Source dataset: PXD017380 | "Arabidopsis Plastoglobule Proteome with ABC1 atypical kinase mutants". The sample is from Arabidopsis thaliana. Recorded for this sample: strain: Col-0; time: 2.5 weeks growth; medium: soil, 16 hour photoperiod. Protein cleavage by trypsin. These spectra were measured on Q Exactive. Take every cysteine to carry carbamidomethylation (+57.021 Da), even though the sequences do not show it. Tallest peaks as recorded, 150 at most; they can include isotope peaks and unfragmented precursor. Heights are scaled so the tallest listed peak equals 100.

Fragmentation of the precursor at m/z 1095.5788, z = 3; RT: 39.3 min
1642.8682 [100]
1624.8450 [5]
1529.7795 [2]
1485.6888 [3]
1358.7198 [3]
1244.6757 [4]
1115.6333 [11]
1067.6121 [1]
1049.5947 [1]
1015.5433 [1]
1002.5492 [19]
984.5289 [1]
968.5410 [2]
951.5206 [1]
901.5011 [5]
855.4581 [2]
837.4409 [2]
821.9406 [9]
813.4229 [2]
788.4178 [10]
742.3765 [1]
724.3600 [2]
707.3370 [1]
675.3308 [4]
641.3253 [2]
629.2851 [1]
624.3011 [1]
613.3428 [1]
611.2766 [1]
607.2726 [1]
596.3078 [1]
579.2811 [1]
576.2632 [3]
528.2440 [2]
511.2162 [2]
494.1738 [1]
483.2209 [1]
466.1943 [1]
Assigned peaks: -
ID: no reliable match